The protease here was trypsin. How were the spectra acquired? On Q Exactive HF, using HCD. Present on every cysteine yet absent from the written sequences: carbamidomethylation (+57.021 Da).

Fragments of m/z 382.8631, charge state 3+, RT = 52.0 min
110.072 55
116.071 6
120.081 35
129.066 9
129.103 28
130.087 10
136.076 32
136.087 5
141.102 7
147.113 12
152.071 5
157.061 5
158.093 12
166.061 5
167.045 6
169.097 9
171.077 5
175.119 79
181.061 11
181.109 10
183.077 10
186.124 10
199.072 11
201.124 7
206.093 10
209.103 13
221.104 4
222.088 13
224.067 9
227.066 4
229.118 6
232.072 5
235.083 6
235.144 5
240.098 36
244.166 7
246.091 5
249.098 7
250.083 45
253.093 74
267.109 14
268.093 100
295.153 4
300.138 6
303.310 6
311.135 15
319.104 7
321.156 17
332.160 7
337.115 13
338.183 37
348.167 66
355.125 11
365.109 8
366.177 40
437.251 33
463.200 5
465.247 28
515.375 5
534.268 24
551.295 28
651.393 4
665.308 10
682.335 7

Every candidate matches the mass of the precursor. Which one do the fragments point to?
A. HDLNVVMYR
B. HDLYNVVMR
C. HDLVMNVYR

C, sequence HDLVMNVYR.

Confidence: 99%
Interpreted peaks: 175.12 is y1, 338.18 is y2, 437.25 is y3, 551.30 is y4, 682.34 is y5, 253.09 is b2, 366.18 is b3, 465.25 is b4, 158.09 is y1-NH3, 321.16 is y2-NH3, 534.27 is y4-NH3, 665.31 is y5-NH3, 235.08 is b2-H2O, 348.17 is b3-H2O, 201.12 is internal DL-CO, 229.12 is internal DL, 246.09 is internal MN, 110.07 is immonium H, 136.08 is immonium Y